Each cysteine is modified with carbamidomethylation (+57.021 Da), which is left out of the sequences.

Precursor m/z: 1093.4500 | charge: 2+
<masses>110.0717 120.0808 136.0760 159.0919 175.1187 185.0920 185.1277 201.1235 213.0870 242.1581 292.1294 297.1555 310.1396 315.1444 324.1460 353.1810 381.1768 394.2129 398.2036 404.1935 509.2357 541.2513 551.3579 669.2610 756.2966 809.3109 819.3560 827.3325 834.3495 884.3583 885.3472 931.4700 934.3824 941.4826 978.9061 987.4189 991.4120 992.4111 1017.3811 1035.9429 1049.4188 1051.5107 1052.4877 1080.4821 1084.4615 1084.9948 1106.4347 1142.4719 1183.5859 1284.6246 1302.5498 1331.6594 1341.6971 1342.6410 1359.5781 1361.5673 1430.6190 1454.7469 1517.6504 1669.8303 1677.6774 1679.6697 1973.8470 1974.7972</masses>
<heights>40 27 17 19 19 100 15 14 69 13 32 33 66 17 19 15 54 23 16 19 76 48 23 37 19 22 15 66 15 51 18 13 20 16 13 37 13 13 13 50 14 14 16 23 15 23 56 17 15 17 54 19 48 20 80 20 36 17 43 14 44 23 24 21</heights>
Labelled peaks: y3 at 404.1935 | y4 at 541.2513 | y6 at 819.3560 | y7 at 934.3824 | y8 at 1049.4188 | y9 at 1106.4347 | y11 at 1302.5498 | y12 at 1359.5781 | y13 at 1430.6190 | y14 at 1517.6504 | y15 at 1677.6774 | y18 at 1973.8470 | y18^2+ at 987.4189 | y19^2+ at 1035.9429 | b2 at 213.0870 | b3 at 310.1396 | b4 at 381.1768 | b5 at 509.2357 | b6 at 669.2610 | b7 at 756.2966 | b8 at 827.3325 | b9 at 884.3583 | b11 at 1080.4821 | y18-17^2+ at 978.9061 | b3-18 at 292.1294 | a2 at 185.0920 | a4 at 353.1810 | a11 at 1052.4877 | precursor-18^2+ at 1084.4615 | internal PAQ at 297.1555 | internal WQ at 315.1444 | internal HW at 324.1460 | immonium H at 110.0717 | immonium F at 120.0808 | immonium W at 159.0919
Best candidate: DPPAQCSAGPVGDDMFHWQA
Match confidence: 90%
Precursor mass error: -6.3 ppm
Bonds covered: 15 of 19
Order taken from the database: P10-V11, M15-F16, W18-A20

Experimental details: Sample from Homo sapiens. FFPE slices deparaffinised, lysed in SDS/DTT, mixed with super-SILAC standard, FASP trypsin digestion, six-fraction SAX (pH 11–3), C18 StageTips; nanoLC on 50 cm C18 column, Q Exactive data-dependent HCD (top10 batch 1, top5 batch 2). Conditions of this sample: material: formalin-fixed paraffin-embedded tumor tissue; clinical group: diffuse large B-cell lymphoma; mixed: patient tumor and super-SILAC cell line standard; extract: tryptic peptides, strong anion exchange fractionation. The data were collected using HCD fragmentation.